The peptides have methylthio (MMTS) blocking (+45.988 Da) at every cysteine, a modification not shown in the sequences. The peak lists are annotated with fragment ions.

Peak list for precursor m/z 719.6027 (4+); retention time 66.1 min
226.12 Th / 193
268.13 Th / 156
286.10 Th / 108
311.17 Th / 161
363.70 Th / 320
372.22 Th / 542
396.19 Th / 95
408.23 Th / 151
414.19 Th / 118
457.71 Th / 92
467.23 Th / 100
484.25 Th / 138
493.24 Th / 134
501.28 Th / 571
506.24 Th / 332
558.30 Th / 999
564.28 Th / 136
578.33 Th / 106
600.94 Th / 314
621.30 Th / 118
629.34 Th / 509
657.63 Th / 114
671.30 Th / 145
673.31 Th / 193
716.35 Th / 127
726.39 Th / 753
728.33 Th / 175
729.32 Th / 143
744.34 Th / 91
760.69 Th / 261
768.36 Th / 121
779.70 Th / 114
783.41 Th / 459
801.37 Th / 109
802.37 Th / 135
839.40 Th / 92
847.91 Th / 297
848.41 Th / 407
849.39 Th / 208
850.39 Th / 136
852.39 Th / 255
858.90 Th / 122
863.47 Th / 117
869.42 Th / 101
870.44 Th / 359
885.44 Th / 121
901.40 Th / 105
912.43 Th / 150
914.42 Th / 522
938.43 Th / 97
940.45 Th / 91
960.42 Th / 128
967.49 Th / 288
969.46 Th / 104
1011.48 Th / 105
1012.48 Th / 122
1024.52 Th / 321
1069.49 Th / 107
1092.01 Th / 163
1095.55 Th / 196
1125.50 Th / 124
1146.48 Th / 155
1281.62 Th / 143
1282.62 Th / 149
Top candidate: none found

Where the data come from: Organism: Homo sapiens. Sample details: material: nuclear extract of leukemia cells; treatment: IgG control pull-down; extract: BRD4 immunopurification, on-bead digest. Cleaved with trypsin. The peptide ions were fragmented by HCD; the mass spectrometer was Q Exactive.